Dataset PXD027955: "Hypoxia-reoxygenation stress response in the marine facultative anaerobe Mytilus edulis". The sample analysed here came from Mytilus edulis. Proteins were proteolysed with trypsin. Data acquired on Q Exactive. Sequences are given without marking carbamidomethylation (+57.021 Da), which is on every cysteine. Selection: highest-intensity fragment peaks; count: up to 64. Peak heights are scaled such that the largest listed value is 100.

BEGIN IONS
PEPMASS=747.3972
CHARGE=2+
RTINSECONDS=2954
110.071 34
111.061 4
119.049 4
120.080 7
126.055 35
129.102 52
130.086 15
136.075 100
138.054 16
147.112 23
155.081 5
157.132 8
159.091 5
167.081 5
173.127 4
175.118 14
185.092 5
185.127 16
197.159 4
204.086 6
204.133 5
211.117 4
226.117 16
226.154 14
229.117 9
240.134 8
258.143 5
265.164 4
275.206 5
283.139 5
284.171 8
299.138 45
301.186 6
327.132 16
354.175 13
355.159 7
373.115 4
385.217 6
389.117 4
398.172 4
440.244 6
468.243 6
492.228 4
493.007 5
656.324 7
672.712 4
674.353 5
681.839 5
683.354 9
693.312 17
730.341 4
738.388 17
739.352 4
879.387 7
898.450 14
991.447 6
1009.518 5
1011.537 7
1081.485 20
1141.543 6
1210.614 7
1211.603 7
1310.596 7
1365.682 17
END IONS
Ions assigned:
* 147.112 = y1
* 284.171 = y2
* 385.217 = y3
* 656.324 = y6
* 898.450 = y8
* 1011.537 = y9
* 1211.603 = y11
* 1365.682 = y13
* 683.354 = y13²⁺
* 226.154 = b2
* 1210.614 = b12
* 674.353 = b13²⁺
* 129.102 = y1-H2O
* 130.086 = y1-NH3
* 265.164 = b3-H2O
* 738.388 = parent-H2O²⁺
* 355.159 = PGEA internal
* 468.243 = PGEAI internal
* 110.071 = H immonium
Putative peptide: KPGEAIIEAAETHK (prob. 99%)
Modifications: none | Formula: C65H108N18O22 | Precursor mass error: -5.8 ppm | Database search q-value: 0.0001 | Taxon: Mytilus edulis | Measured neutral mass: 1492.780 Da | Order not shown by the fragments: E4-A5, I7-E8, A9-E11